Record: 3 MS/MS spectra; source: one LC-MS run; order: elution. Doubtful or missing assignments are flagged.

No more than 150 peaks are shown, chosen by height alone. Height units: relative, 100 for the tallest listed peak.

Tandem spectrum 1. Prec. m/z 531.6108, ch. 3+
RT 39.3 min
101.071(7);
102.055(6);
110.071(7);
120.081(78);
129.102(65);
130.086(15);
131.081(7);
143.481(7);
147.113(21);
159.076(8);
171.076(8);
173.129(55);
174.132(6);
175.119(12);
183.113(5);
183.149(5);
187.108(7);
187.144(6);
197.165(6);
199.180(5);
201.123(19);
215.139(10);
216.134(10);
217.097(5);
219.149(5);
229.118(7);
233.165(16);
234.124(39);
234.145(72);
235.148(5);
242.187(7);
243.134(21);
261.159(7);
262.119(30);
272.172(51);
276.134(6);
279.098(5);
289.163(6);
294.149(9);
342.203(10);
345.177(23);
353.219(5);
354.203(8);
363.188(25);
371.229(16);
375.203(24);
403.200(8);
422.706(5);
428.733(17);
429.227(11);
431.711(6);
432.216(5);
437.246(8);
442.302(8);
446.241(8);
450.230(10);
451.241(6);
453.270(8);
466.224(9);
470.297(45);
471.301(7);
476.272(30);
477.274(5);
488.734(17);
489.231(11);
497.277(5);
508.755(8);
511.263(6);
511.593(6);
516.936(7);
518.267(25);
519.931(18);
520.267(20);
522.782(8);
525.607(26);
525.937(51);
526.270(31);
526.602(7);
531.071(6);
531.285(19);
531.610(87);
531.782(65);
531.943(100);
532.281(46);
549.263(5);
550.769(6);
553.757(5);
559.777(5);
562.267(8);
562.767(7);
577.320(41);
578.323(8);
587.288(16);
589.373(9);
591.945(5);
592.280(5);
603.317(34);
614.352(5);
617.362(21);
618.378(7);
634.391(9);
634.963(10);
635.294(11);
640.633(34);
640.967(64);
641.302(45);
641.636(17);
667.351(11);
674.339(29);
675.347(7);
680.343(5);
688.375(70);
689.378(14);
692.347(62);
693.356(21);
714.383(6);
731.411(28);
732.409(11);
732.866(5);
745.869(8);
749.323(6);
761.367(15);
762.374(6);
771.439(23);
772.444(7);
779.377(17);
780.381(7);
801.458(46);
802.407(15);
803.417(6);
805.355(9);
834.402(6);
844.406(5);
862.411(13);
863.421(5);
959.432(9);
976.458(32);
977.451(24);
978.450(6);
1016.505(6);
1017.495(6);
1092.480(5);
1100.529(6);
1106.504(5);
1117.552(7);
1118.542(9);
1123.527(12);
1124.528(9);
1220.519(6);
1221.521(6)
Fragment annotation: no ion series assigned
Peptide call: unknown

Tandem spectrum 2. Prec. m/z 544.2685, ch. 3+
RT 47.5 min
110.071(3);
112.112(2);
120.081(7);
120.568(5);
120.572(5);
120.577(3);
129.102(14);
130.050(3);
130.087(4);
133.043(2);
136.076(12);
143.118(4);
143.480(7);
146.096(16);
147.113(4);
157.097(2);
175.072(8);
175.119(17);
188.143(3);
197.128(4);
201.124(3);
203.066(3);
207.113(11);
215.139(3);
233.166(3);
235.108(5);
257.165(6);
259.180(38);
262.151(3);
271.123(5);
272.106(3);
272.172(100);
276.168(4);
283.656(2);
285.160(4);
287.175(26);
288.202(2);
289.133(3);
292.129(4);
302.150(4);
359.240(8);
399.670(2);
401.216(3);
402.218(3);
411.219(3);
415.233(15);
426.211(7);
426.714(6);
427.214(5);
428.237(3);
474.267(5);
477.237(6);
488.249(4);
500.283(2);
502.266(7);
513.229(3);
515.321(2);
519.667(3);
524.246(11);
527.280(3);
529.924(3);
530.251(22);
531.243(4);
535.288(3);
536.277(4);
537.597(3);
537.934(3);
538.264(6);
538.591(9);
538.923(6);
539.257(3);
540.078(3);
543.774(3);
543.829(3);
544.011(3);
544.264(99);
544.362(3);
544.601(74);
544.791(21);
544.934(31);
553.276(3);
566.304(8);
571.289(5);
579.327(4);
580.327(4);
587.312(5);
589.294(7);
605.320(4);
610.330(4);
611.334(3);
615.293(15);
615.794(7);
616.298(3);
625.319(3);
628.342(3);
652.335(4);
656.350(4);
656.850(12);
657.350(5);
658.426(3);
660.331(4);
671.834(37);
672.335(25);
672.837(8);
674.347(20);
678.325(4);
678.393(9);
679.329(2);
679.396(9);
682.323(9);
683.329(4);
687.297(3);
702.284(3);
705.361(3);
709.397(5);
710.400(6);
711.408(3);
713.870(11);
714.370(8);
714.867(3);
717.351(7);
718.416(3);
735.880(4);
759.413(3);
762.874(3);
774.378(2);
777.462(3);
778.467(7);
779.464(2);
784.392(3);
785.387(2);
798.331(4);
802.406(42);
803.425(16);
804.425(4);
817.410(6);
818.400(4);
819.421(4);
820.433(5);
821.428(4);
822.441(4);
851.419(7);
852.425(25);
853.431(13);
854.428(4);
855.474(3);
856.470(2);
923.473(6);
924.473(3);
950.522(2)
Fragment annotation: no ion series assigned
Peptide call: unassigned

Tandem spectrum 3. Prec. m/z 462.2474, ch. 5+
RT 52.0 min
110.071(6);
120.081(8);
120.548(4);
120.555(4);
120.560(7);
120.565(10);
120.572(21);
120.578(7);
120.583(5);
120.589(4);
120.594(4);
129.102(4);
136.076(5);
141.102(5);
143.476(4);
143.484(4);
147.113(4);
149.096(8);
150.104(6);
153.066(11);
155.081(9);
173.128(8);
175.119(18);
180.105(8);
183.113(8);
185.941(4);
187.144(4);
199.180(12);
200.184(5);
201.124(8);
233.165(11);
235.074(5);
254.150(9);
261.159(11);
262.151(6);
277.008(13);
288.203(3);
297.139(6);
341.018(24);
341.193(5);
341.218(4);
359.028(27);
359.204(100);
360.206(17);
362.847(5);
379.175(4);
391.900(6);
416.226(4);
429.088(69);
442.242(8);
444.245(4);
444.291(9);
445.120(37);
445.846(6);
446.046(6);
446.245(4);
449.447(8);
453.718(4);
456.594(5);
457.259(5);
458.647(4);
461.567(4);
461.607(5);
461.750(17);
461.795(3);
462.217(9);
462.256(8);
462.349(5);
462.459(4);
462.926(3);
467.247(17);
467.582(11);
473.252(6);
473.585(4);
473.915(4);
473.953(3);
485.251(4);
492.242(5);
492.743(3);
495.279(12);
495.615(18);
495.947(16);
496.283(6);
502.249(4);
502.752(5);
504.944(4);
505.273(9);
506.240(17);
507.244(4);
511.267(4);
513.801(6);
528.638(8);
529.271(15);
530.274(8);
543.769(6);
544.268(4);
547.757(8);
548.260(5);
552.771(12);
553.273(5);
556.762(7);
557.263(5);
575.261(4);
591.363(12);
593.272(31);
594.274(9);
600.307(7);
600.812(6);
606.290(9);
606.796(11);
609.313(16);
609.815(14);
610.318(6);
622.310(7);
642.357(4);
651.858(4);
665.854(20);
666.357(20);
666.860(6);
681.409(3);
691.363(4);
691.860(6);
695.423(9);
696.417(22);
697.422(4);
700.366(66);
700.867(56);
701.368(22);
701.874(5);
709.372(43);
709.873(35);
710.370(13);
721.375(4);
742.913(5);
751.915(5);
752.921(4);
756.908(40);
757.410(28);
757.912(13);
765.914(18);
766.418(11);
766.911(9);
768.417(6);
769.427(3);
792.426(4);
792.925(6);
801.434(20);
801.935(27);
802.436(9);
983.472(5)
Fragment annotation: 175.119 y1 +R, 262.151 y2 +S, 359.204 y3 +P, 180.105 y3(2+), 506.240 y4 +M[+15.9949], 593.272 y5 +S, 297.139 y5(2+), 502.249 b8(2+), 552.771 b9(2+) +T, 609.313 b10(2+) +L, 665.854 b11(2+) +L, 444.245 b11(3+), 709.372 b12(2+) +S, 473.252 b12(3+), 765.914 b13(2+) +L, 801.434 b14(2+) +A, 341.193 y3-H2O, 442.242 y4-CH4SO, 529.271 y5-CH4SO, 575.261 y5-H2O, 642.357 y6-CH4SO, 543.769 b9-H2O(2+), 600.307 b10-H2O(2+), 700.366 b12-H2O(2+), 756.908 b13-H2O(2+), 792.426 b14-H2O(2+), 792.925 b14-NH3(2+), 449.447 precursor-CH4SO(5+), 458.647 precursor-H2O(5+), 110.071 immonium H, 360.206 y3 M+1, 473.585 b12(3+) M+1, 473.915 b12(3+) M+2, 502.752 b8(2+) M+1, 507.244 y4 M+1, 530.274 y5-CH4SO M+1, 544.268 b9-H2O(2+) M+1, 553.273 b9(2+) M+1, 594.274 y5 M+1, 600.812 b10-H2O(2+) M+1, 609.815 b10(2+) M+1, 610.318 b10(2+) M+2, 666.357 b11(2+) M+1, 666.860 b11(2+) M+2, 700.867 b12-H2O(2+) M+1, 701.368 b12-H2O(2+) M+2, 701.874 b12-H2O(2+) M+3, 709.873 b12(2+) M+1, 710.370 b12(2+) M+2, 757.410 b13-H2O(2+) M+1, 757.912 b13-H2O(2+) M+2, 766.418 b13(2+) M+1, 801.935 b14(2+) M+1, 802.436 b14(2+) M+2
Peptide call: KVHINGC[+57.0215]H[+57.0215]TLLSLALSM[+15.9949]PSR
Assignment confidence: 0.20
Not ruled out: KVH[+57.0215]INGC[+57.0215]HTLLSLALSM[+15.9949]PSR, 0.20; K[+57.0215]VHINGC[+57.0215]HTLLSLALSM[+15.9949]PSR, 0.15; [+57.0215]-KVHINGC[+57.0215]HTLLSLALSM[+15.9949]PSR, 0.15
The doubt is over which residue is modified.

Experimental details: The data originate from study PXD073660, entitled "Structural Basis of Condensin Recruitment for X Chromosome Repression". Source organism: Caenorhabditis elegans. Recombinant proteins cross-linked with 0.5 mM BS3, cross-linked bands excised from SDS-PAGE, in-gel trypsin digest; Vanquish Neo with 50 cm µPAC Neo column, 60 min gradient; Orbitrap Ascend DDA, stepped HCD. Experimental condition: treatment: BS3 cross-linking; dose: 0.5 mM BS3; extract: in-gel trypsin digest of cross-linked bands. The peptides come from proteins digested with trypsin. These spectra were measured on Orbitrap Ascend.